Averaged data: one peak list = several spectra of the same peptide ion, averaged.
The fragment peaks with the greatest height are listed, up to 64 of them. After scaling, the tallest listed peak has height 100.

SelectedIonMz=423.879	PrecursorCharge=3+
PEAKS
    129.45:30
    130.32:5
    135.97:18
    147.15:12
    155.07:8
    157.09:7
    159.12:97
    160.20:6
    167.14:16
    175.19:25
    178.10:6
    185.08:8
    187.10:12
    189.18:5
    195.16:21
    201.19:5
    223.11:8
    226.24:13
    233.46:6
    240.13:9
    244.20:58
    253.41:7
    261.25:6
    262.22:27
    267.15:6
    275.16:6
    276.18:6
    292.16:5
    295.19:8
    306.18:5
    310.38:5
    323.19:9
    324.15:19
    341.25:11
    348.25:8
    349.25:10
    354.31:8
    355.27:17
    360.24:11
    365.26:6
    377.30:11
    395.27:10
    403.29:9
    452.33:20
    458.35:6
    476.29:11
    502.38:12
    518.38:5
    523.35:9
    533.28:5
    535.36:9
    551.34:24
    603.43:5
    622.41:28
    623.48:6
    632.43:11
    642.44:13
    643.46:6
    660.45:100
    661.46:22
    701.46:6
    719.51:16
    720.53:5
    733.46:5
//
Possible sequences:
* GAGHEVPSYQPK (high)
Mods: none
Elemental formula: C56H84N16O18
Monoisotopic mass: 1268.6149 Da
Share of listed intensity explained: 29%
Assignments: {"147.15": "y1", "226.24": "y2-H2O", "244.20": "y2", "295.19": "a4", "323.19": "b4", "354.31": "y3-H2O", "355.27": "y3-NH3", "360.24": "y6²⁺", "452.33": "b5", "518.38": "y4-NH3", "533.28": "b6-H2O", "535.36": "y4", "551.34": "b6", "622.41": "y5", "623.48": "y5 M+1", "701.46": "y6-H2O", "719.51": "y6", "720.53": "y6 M+1"}

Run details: The sample was prepared from Zea mays. Fragmentation = HCD. Fragment m/z values are accurate only to about 0.5.